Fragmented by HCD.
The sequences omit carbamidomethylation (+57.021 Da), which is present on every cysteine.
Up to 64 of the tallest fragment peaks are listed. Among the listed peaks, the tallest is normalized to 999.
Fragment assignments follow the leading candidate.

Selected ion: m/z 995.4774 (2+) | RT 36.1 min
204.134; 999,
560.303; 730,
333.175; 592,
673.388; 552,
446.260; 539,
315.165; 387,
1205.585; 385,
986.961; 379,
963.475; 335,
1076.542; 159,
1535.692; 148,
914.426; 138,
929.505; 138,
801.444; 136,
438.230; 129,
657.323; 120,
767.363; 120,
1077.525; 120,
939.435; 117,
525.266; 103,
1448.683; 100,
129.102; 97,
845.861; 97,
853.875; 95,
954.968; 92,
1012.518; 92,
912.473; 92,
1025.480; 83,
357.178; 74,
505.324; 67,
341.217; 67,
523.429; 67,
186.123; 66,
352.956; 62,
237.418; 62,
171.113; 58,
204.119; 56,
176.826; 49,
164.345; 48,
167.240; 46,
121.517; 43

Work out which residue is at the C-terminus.
That is lysine (K).

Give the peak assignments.
129.102 (y1-H2O), 171.113 (b2), 186.123 (y2-H2O), 204.134 (y2), 315.165 (y3-H2O), 333.175 (y3), 341.217 (b4), 357.178 (internal NLE), 438.230 (b5-NH3), 446.260 (y4), 525.266 (b6-NH3), 560.303 (y5), 657.323 (b7), 673.388 (y6), 767.363 (b8-H2O), 801.444 (y7), 853.875 (y15 2+), 912.473 (y8-NH3), 914.426 (b9), 929.505 (y8), 963.475 (parent-CH4SO 2+), 986.961 (parent-NH3 2+), 1076.542 (y9), 1205.585 (y10), 1448.683 (y12), 1535.692 (y13)

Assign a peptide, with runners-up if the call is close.
IGIGNSDQEM[Oxidation]QQLNLEGK, confident